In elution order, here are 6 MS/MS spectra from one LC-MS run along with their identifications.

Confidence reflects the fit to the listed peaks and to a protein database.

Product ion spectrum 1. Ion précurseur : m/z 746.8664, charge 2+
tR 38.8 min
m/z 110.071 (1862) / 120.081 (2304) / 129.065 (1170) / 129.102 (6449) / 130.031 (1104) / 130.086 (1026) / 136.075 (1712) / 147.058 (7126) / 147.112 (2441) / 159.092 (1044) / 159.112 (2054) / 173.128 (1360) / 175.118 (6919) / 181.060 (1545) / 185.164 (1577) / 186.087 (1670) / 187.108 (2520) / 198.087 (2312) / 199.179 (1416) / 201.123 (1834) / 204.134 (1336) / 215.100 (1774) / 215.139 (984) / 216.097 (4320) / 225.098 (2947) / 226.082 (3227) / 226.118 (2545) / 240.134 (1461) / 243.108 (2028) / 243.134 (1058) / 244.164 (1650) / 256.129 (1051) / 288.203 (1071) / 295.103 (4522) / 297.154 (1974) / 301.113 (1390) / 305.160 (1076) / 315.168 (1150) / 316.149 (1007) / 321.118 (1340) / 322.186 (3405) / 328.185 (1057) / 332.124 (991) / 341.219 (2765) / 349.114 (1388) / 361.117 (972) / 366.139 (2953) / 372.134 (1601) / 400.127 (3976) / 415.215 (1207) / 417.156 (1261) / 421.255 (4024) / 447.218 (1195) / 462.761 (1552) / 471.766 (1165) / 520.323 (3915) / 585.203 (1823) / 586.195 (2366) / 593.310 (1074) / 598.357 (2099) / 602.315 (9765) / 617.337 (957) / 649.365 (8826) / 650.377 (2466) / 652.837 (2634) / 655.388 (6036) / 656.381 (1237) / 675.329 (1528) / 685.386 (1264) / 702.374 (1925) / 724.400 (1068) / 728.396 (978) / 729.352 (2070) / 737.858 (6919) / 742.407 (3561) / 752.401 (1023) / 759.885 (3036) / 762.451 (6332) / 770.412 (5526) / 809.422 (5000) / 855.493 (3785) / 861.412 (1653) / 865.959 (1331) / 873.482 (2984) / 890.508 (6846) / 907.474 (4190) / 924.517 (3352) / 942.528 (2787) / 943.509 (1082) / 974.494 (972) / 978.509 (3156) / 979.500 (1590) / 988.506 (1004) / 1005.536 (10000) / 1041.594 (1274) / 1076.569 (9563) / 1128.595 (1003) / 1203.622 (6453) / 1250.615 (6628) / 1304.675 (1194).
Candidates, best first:
1. QNC[+71.0371]ADQIEVVFR [90%]
Peak labels:
m/z 1005.536: y8
m/z 1076.569: y9
m/z 649.365: y5
m/z 175.118: y1
m/z 737.858: parent-H2O 2+
m/z 890.508: y7
m/z 1250.615: y10
m/z 762.451: y6
m/z 421.255: y3
m/z 400.127: b3-NH3
m/z 520.323: y4
m/z 322.186: y2
m/z 226.082: b2-NH3
m/z 873.482: y7-NH3
m/z 225.098: b2-H2O
m/z 586.195: b5-NH3
m/z 120.081: immonium F
m/z 243.108: b2
m/z 585.203: b5-H2O
m/z 417.156: b3
m/z 305.160: y2-NH3
m/z 328.185: int. EVV
m/z 988.506: y8-NH3
m/z 361.117: int. C[+71.0371]AD
Probably co-isolated: DGQAM[+15.9949]LWDLNEGK, 2+, precursor 746.84. Ions: y1 147.112, y2 204.134, b3 301.113, y4 447.218, y6 675.329, y7 861.412, y8 974.494

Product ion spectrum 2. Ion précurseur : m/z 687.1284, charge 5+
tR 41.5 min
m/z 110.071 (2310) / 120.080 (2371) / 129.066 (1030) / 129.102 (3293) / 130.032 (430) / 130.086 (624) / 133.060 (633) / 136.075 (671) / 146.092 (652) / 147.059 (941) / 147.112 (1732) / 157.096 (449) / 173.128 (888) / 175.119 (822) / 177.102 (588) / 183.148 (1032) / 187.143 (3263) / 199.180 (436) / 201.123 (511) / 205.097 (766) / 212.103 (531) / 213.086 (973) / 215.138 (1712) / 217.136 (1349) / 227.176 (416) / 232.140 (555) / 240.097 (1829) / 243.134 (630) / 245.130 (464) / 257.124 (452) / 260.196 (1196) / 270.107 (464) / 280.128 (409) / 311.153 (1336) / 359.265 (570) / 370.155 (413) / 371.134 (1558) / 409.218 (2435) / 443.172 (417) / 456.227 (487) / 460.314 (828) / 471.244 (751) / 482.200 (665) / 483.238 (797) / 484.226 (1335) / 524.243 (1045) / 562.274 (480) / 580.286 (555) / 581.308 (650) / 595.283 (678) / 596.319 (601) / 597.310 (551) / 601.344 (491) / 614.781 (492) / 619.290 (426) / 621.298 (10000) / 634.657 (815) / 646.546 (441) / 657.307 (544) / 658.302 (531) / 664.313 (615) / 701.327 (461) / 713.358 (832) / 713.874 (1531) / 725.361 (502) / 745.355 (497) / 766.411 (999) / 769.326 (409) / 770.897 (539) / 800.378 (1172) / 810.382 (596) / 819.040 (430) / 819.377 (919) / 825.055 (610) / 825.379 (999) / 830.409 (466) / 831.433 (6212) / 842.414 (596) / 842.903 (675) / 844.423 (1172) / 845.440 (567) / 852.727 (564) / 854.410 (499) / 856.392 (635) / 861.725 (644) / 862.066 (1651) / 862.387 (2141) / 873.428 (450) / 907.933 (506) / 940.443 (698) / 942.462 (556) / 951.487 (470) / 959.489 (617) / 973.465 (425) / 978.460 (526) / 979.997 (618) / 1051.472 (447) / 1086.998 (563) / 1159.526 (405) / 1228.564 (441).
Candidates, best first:
1. QQMILEEMKKPTEDMC[+71.0371]LTDHQPLPDFSR [90%]
Peak labels:
m/z 621.298: y5
m/z 831.433: y7
m/z 187.143: int. LT-CO
m/z 409.218: y3
m/z 120.080: immonium F
m/z 110.071: immonium H
m/z 240.097: b2-NH3
m/z 215.138: int. LT
m/z 371.134: b3-NH3
m/z 217.136: int. MI-CO
m/z 311.153: y5 2+
m/z 484.226: b4-NH3
m/z 800.378: y13 2+
m/z 524.243: y4
m/z 213.086: int. PD
m/z 713.358: y12 2+
m/z 175.119: y1
m/z 483.238: b4-H2O
m/z 471.244: y8-H2O 2+
m/z 842.903: b14-NH3 2+
m/z 482.200: int. TDHQ
m/z 243.134: int. LE
m/z 959.489: y8
m/z 825.055: b20 3+
m/z 596.319: b5-H2O
m/z 810.382: y20 3+
m/z 842.414: b14-H2O 2+
m/z 1086.998: y18 2+
m/z 942.462: y8-NH3
m/z 597.310: b5-NH3
m/z 907.933: b15-H2O 2+
m/z 725.361: b6-H2O
m/z 854.410: b7-H2O
m/z 245.130: int. MI
m/z 257.124: b2
m/z 1228.564: b20-NH3 2+
m/z 199.180: int. IL-CO
m/z 227.176: int. IL
m/z 370.155: b3-H2O
m/z 1159.526: b19-H2O 2+

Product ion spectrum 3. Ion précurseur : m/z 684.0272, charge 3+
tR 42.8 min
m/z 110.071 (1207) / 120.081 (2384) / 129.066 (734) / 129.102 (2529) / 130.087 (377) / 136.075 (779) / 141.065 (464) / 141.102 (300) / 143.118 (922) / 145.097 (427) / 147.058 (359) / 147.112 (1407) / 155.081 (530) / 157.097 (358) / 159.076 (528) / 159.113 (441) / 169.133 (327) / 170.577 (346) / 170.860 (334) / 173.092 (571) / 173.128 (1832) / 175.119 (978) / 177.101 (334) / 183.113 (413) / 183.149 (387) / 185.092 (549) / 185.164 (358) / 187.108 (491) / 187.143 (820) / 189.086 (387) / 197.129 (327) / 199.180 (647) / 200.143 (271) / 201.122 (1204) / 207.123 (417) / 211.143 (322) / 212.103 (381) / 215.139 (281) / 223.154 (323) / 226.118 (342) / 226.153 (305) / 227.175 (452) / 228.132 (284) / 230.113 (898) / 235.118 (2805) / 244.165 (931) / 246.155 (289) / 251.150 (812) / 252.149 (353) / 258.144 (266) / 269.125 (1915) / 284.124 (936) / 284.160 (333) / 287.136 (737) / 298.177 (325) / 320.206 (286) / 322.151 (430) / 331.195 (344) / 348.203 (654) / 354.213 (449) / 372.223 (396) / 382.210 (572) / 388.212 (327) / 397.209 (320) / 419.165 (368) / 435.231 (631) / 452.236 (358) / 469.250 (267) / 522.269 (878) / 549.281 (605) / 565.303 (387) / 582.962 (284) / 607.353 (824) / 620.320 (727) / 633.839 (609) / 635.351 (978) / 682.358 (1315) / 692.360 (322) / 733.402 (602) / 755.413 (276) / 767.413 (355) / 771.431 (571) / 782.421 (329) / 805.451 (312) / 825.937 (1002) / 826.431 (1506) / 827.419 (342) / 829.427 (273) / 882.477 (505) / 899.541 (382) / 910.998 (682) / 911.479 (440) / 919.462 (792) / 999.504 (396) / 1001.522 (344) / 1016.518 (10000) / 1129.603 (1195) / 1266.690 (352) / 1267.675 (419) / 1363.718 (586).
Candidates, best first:
1. GATGISLSPHLPGELAIC[+71.0371]SR [90%]
Peak labels:
m/z 1016.518: y9
m/z 269.125: b4-H2O
m/z 826.431: y15 2+ isotope
m/z 682.358: y12 2+
m/z 110.071: immonium H
m/z 1129.603: y10
m/z 825.937: y15 2+
m/z 175.119: y1
m/z 284.124: int. PGE
m/z 230.113: b3
m/z 919.462: y8
m/z 287.136: b4
m/z 129.066: b2
m/z 620.320: y5
m/z 910.998: y17 2+
m/z 348.203: int. PHL
m/z 633.839: y11 2+
m/z 549.281: y4
m/z 733.402: y6
m/z 1363.718: y12
m/z 382.210: b5-H2O
m/z 882.477: y16 2+
m/z 322.151: int. SPH
m/z 999.504: y9-NH3
m/z 565.303: y10 2+
m/z 212.103: b3-H2O
m/z 419.165: y3-NH3
m/z 452.236: b10-H2O 2+
m/z 782.421: y14 2+
m/z 298.177: int. LSP
m/z 397.209: int. LPGE
m/z 258.144: int. GIS

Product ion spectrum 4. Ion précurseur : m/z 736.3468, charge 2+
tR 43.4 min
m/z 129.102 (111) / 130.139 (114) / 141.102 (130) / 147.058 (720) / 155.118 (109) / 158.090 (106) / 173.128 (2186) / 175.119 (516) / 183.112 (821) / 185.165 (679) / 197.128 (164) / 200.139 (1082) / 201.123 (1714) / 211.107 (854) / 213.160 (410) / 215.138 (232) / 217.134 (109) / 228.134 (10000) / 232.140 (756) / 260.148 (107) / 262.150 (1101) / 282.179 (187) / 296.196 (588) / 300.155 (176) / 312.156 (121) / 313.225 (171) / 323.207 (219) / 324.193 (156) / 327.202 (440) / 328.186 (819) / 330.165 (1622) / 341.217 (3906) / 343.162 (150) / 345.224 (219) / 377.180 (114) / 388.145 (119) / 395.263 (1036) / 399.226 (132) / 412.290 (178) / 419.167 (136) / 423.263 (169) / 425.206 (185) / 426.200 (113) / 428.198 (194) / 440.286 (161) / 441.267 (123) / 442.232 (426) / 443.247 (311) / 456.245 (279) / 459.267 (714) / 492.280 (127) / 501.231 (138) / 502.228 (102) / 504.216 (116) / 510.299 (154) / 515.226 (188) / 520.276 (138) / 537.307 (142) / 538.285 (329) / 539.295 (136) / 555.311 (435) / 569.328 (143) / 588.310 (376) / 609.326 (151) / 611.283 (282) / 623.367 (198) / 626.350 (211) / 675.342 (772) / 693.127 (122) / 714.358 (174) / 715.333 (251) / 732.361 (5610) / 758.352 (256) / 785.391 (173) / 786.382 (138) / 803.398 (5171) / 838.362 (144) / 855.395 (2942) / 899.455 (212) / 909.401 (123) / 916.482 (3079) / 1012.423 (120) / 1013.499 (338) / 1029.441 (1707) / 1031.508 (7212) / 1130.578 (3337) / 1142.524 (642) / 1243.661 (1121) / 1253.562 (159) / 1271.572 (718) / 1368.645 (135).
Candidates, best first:
1. TVEIC[+71.0371]PFSFDSR [90%]
Peak labels:
m/z 855.395: y7
m/z 173.128: a2
m/z 201.123: b2
m/z 1029.441: y8
m/z 330.165: b3
m/z 262.150: y2
m/z 183.112: b2-H2O
m/z 1271.572: y10
m/z 1142.524: y9
m/z 175.119: y1
m/z 443.247: b4
m/z 611.283: y5
m/z 758.352: y6
m/z 428.198: y7 2+
m/z 515.226: y8 2+
m/z 714.358: b6
m/z 1253.562: y10-H2O
m/z 838.362: y7-NH3
m/z 312.156: b3-H2O
m/z 1012.423: y8-NH3
m/z 377.180: y3
m/z 158.090: y1-NH3
Probably co-isolated: LNLVDLAGSENIGR, 2+, precursor 735.90. Ions: b2 228.134, y2 232.140, b3 341.217, y3 345.224, b4 440.286, y4 459.267, b5 555.311, y5 588.310, y6 675.342, y7 732.361, y8 803.398, y9 916.482, y10 1031.508, y11 1130.578, y12 1243.661

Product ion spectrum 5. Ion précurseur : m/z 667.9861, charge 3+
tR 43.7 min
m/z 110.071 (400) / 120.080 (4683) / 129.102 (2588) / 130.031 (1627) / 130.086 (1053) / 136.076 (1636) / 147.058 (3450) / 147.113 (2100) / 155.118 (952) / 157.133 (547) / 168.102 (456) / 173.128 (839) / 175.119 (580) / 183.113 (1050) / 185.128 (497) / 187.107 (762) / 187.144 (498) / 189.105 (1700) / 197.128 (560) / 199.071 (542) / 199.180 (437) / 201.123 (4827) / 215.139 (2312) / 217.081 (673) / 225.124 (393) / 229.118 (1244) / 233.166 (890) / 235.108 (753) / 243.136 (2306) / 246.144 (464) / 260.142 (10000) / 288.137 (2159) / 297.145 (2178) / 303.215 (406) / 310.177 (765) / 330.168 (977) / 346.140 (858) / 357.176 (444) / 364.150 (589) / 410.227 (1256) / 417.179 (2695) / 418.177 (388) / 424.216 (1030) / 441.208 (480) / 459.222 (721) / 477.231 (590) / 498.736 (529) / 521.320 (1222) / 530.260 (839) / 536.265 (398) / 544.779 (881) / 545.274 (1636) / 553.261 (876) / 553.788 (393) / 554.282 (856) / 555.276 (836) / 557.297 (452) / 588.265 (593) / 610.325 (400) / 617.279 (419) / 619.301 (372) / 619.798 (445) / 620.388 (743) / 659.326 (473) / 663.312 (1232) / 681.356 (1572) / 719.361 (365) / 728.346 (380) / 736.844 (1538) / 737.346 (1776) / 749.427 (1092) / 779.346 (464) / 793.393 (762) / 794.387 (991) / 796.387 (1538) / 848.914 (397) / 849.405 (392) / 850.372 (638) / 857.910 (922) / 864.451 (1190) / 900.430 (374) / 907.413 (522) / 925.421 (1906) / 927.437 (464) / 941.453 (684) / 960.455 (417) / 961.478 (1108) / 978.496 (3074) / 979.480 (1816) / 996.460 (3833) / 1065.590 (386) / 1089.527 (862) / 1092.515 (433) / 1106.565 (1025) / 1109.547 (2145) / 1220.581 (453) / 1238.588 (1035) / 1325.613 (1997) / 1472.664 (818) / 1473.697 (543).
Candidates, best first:
1. C[+71.0371]LELFSELAEDKENYK [90%]
Peak labels:
m/z 260.142: a2
m/z 120.080: immonium F
m/z 996.460: y8
m/z 147.058: a1
m/z 417.179: b3
m/z 129.102: y1-H2O
m/z 215.139: int. LE-CO
m/z 243.136: int. LE
m/z 288.137: b2
m/z 1109.547: y9
m/z 147.113: y1
m/z 1325.613: y11
m/z 925.421: y7
m/z 737.346: y12 2+ isotope
m/z 136.076: immonium Y
m/z 681.356: y5
m/z 736.844: y12 2+
m/z 796.387: y6
m/z 663.312: y11 2+
m/z 130.086: y1-NH3
m/z 1238.588: y10
m/z 424.216: y3
m/z 330.168: int. SEL
m/z 857.910: y14 2+
m/z 553.261: y4
m/z 346.140: int. FSE-H2O
m/z 530.260: b4
m/z 555.276: y9 2+
m/z 310.177: y2
m/z 793.393: y13 2+
m/z 235.108: int. FS
m/z 217.081: int. SE
m/z 477.231: int. ELFS
m/z 364.150: int. FSE
m/z 157.133: int. LA-CO
m/z 199.071: int. SE-H2O
m/z 498.736: y8 2+
m/z 907.413: y7-H2O
m/z 185.128: int. LA
m/z 659.326: b5-H2O
m/z 779.346: y6-NH3
m/z 1220.581: y10-H2O
m/z 619.798: y10 2+
m/z 1092.515: y9-NH3
m/z 848.914: y14-H2O 2+
m/z 225.124: int. LE-H2O
m/z 849.405: y14-NH3 2+

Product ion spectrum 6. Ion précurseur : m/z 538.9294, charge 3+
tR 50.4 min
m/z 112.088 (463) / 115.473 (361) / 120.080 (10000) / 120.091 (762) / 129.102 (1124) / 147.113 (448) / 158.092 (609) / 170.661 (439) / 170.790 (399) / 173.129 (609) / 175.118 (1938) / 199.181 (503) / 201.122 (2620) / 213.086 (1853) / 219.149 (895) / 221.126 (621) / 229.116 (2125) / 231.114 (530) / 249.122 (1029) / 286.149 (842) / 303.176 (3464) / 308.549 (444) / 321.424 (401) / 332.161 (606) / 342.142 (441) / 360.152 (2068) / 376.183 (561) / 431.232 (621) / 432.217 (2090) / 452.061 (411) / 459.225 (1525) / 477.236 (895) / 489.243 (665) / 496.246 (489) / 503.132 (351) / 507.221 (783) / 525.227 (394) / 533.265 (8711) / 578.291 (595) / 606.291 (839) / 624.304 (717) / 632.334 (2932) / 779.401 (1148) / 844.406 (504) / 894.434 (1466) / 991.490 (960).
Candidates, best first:
1. VEFTFPDFVTEGAR [99%]
Chemical formula: C75H107N17O23; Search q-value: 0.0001
Peak labels:
m/z 120.080: immonium F
m/z 533.265: y5
m/z 303.176: y3
m/z 632.334: y6
m/z 201.122: a2
m/z 229.116: b2
m/z 432.217: y4
m/z 360.152: int. FPD
m/z 175.118: y1
m/z 213.086: int. PD
m/z 459.225: b4-H2O
m/z 894.434: y8
m/z 779.401: y7
m/z 249.122: int. FT
m/z 991.490: y9
m/z 477.236: b4
m/z 286.149: y3-NH3
m/z 606.291: b5-H2O
m/z 507.221: int. FPDF
m/z 624.304: b5
m/z 221.126: int. FT-CO
m/z 158.092: y1-NH3
m/z 376.183: b3
m/z 231.114: int. FT-H2O
m/z 496.246: y9 2+
m/z 112.088: immonium R-NH3

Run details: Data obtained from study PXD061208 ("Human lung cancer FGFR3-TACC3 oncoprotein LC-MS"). Taxonomy: Homo sapiens. Sample details: strain: A549; material: cell lysate immunoprecipitate; genotype: FGFR3 overexpression; extract: anti-FLAG immunoprecipitation. Protease used: trypsin. Precursors were fragmented using HCD; instrument: Orbitrap Exploris 480.